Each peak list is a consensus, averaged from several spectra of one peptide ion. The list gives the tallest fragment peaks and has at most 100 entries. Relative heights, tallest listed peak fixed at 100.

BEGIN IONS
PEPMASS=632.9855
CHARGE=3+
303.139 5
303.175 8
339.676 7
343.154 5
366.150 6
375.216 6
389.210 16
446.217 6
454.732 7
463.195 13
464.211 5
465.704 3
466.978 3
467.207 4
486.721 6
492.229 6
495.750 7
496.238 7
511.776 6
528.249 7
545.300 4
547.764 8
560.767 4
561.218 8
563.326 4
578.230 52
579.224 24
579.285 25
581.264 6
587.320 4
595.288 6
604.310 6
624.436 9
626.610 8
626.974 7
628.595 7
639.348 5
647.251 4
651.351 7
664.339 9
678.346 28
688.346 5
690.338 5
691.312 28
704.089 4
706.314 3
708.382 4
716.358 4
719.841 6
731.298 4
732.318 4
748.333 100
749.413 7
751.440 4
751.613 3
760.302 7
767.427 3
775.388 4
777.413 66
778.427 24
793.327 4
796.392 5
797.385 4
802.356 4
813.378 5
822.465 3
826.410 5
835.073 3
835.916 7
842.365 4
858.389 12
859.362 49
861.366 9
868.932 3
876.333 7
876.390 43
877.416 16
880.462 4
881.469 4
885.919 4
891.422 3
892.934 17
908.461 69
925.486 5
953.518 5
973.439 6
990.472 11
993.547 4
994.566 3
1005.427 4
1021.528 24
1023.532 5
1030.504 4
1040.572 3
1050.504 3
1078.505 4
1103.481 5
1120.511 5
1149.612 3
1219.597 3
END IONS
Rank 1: LDNVHVVMLQGLDC[Carbamidomethyl]QR (firm, 99%)
Chemical formula: C79H133N25O25S2; Theoretical neutral mass: 1895.9346 Da; Residues whose order the peaks leave open: L1-N3, V4-H5, Q15-R16
Ions assigned: y6 748.333, b8 908.461, b7 777.413, y4 578.230, y7-NH3 859.362, y7 876.390, y5 691.312, b6 678.346, b5 579.285, y4 M+1 579.224, b9 1021.528, b7 M+1 778.427, b7++ 389.210, y3 463.195, y7-H2O 858.389, y4-NH3 561.218, y2 303.175, parent-H2O+++ 626.974, a7 749.413, b8++ 454.732, b6++ 339.676, b12-H2O++ 651.351, b11-NH3++ 595.288, y8-NH3++ 486.721, y12-NH3++ 719.841, y6-NH3++ 366.150, b8-NH3++ 446.217, y9 1120.511, b3 343.154, y9-NH3 1103.481, y14-NH3++ 826.410, y6-NH3 731.298, a9 993.547, y9++ 560.767, a8 M+1 881.469, a8 880.462, b8-NH3 891.422, y10 1219.597, a9 M+1 994.566, b10 1149.612

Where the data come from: Biological source: Zea mays. Peptide fragmentation: CID.